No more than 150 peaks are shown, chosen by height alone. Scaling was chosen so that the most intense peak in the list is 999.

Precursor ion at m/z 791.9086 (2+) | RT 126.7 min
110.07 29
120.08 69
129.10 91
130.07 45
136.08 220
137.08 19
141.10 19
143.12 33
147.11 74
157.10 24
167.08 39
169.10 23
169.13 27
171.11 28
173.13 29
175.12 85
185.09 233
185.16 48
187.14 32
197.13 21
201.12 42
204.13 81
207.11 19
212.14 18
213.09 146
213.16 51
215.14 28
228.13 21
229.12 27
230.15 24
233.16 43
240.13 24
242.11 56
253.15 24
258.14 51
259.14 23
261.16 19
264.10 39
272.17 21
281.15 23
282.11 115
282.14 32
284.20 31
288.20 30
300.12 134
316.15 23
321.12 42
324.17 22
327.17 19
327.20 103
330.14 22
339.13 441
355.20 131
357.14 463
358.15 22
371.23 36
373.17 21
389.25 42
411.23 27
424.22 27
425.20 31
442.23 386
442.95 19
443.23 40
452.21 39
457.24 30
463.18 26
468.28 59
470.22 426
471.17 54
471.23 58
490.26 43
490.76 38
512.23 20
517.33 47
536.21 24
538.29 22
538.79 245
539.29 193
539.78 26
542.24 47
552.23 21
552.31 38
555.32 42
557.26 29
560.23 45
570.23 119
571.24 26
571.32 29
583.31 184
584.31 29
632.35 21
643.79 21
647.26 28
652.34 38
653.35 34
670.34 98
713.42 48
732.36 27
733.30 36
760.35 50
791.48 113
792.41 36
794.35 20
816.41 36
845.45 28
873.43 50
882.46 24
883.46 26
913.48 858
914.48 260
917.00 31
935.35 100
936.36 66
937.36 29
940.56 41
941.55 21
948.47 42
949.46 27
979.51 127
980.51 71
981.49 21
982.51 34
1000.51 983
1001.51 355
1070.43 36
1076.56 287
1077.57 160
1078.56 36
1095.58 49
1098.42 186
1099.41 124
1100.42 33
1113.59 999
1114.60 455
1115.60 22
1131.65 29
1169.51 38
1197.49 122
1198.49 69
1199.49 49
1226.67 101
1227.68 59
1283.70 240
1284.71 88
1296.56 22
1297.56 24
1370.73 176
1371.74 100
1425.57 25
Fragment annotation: 1113.59 [y9], 1000.51 [y8], 913.48 [y7], 357.14 [b4], 1114.60 [y9 13C], 339.13 [b4-H2O], 470.22 [b5], 442.23 [a5], 1001.51 [y8 13C], 914.48 [y7 13C], 1283.70 [y11], 185.09 [a2], 136.08 [imm Y], 583.31 [b6], 1370.73 [y12], 213.09 [b2], 300.12 [b3], 355.20 [PSGI internal], 282.11 [b3-H2O], 1226.67 [y10], 1371.74 [y12 13C], 670.34 [b7], 1284.71 [y11 13C], 175.12 [y1], 468.28 [PSGIL internal], 1227.68 [y10 13C], 471.23 [b5 13C], 242.11 [PSG internal], 258.14 [SGI internal], 1095.58 [y9-H2O], 201.12 [LS internal], 555.32 [a6], 389.25 [y3], 443.23 [a5 13C], 452.21 [b5-H2O], 552.31 [y4], 371.23 [SGIL internal], 982.51 [y8-H2O], 143.12 [GI-CO internal], 187.14 [TL-CO internal], 284.20 [GIL internal], 457.24 [y7(2+)], 288.20 [y2], 173.13 [LS-CO internal], 584.31 [b6 13C], 215.14 [TL internal], 171.11 [GI internal], 240.13 [SGI-H2O internal], 358.15 [b4 13C], 1115.60 [y9 13C2], 197.13 [TL-H2O internal], 137.08 [imm Y 13C]
Possible identities: {"DPSGILSPYTYTLR": "99%"}
Calculated monoisotopic mass: 1581.8039 Da; Explained intensity: 64%; Organism: Arabidopsis thaliana

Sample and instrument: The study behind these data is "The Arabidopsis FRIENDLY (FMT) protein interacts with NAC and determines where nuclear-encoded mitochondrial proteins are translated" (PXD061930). The sample derives from Arabidopsis thaliana. Sample conditions: material: seedlings; time: 8 days growth, 6 h biotin labelling; medium: liquid medium; extract: streptavidin-purified biotinylated proteins, on-bead trypsin digest. Proteins were digested with trypsin. Spectrometer: Q Exactive Plus.